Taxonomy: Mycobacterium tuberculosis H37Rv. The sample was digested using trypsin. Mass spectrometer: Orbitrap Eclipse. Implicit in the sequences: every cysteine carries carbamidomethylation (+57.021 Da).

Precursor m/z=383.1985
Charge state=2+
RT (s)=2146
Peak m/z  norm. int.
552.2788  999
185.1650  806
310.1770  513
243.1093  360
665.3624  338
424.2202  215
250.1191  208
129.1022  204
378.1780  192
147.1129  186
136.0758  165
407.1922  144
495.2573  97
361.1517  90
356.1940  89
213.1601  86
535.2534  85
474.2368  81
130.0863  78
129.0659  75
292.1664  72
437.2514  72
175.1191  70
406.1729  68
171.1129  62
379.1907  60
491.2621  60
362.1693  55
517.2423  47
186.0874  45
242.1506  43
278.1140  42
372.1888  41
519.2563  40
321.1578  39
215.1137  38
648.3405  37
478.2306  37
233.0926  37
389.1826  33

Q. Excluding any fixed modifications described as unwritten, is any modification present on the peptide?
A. No reportable modification.

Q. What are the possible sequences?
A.
* GGVDVYR (probable, 90%)

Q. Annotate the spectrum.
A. 136.0758 (immonium Y); 175.1191 (y1+); 321.1578 (y2-NH3+); 437.2514 (y3+); 535.2534 (y4-NH3+); 552.2788 (y4+)